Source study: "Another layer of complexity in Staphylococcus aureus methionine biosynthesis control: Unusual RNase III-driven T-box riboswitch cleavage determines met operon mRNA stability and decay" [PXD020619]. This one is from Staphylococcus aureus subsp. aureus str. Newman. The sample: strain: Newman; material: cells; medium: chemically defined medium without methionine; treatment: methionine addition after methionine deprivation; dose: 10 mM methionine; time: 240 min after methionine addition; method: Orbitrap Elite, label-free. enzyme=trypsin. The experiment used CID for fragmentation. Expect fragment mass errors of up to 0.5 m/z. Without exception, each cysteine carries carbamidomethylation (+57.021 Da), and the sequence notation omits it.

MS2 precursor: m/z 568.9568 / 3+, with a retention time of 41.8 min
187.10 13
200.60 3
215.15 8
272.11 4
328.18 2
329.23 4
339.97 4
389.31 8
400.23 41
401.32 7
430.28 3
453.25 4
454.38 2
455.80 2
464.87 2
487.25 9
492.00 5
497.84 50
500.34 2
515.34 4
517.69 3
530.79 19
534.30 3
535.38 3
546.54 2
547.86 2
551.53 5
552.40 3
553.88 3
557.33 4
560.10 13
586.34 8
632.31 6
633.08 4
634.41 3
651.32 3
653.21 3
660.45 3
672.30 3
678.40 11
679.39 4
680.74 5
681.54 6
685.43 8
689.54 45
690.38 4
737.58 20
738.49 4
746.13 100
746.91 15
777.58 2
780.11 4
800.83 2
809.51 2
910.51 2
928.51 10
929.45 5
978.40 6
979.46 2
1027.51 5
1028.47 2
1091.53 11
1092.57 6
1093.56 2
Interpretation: DVLNNDKEVYDPRK
Match confidence: 0.99
Mods: none
Theoretical neutral mass: 1703.8479 Da
Precursor error: +0.4 ppm
Explained intensity: 62%
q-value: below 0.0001
Source protein: Fructose-bisphosphate aldolase (fba, P67477)
Residues: 246-259
Protein's organism: Staphylococcus aureus
Neutral mass: 1703.849 Da
Stretches of unproven order: N5-E8, P12-R13
Fragment assignments: 746.13 y12++; 497.84 y12+++; 689.54 y11++; 400.23 y3; 530.79 y13+++; 187.10 a2; 678.40 y5; 928.51 b8; 215.15 b2; 401.32 y3 isotope; 632.31 y10++; 1027.51 b9; 929.45 b8 isotope; 780.11 b13++; 679.39 y5 isotope; 515.34 y4; 660.45 y5-H2O; 328.18 b3; 464.87 b8++; 777.58 y6; 1028.47 b9 isotope